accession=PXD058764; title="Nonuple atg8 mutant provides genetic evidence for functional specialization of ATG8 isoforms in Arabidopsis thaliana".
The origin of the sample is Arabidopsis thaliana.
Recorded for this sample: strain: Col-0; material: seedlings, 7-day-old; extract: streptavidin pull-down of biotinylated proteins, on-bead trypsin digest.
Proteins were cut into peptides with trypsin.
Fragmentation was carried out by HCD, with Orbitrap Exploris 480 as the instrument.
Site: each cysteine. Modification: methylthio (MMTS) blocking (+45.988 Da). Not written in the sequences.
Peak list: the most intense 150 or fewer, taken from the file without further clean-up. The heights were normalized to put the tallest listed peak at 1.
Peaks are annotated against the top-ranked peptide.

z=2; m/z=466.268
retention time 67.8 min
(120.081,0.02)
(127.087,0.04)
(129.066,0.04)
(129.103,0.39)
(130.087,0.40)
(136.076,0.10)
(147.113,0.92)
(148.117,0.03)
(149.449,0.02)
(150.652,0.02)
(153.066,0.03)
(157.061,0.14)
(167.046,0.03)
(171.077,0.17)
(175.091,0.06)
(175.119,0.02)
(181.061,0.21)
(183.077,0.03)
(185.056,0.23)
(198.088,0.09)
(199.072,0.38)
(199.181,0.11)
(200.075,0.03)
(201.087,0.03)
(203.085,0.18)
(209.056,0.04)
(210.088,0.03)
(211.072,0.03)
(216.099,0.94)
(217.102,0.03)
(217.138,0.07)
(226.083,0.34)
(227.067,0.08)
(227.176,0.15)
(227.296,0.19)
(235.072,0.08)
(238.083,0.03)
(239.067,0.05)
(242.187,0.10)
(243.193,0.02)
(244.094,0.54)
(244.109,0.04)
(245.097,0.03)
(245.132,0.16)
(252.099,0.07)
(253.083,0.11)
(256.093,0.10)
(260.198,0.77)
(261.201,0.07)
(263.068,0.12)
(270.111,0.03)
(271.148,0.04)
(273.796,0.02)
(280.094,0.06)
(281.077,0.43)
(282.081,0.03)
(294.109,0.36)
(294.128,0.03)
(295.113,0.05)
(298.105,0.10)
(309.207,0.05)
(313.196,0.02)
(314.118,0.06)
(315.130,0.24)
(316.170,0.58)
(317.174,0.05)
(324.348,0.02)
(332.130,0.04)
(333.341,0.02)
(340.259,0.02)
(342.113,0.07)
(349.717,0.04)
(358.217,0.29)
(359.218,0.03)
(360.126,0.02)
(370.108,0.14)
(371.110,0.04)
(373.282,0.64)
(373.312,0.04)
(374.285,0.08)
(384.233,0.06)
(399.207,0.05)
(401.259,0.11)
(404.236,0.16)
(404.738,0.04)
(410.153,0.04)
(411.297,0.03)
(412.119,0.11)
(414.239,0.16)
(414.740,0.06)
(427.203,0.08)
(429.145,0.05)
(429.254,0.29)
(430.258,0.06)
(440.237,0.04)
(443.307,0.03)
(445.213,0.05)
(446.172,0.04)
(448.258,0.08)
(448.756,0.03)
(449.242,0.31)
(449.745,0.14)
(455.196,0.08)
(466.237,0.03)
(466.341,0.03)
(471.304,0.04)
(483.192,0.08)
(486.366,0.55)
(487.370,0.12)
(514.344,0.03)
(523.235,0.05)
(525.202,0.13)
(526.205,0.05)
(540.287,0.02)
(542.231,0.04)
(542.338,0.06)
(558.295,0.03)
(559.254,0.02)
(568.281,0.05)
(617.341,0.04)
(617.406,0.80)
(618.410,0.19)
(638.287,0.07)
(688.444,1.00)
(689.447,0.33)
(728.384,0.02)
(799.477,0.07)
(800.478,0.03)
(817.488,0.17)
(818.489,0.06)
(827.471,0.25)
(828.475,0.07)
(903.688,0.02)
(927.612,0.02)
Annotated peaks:
147.113	y1
260.198	y2
373.282	y3
486.366	y4
617.406	y5
309.207	y5 2+
688.444	y6
817.488	y7
244.094	b2
315.130	b3
446.172	b4
559.254	b5
129.103	y1-H2O
130.087	y1-NH3
242.187	y2-H2O
799.477	y7-H2O
226.083	b2-H2O
227.067	b2-NH3
298.105	b3-NH3
429.145	b4-NH3
542.231	b5-NH3
216.099	a2
175.091	internal-AM-CO
183.077	internal-EA-H2O
199.181	internal-LL-CO
201.087	internal-EA
203.085	internal-AM
217.138	internal-ML-CO
227.176	internal-LL
245.132	internal-ML
314.118	internal-EAM-H2O
316.170	internal-AML
332.130	internal-EAM
340.259	internal-LLL
358.217	internal-MLL
429.254	internal-AMLL
445.213	internal-EAML
471.304	internal-MLLL
148.117	y1 isotope
217.102	a2 isotope
243.193	y2-H2O isotope
245.097	b2 isotope
261.201	y2 isotope
317.174	internal-AML isotope
359.218	internal-MLL isotope
374.285	y3 isotope
430.258	internal-AMLL isotope
487.370	y4 isotope
618.410	y5 isotope
689.447	y6 isotope
800.478	y7-H2O isotope
818.489	y7 isotope
Best hit: NEAMLLLK (0.99)
Modified residues: none; Theoretical neutral mass: 930.5208 Da; Bond coverage: 7 of 7; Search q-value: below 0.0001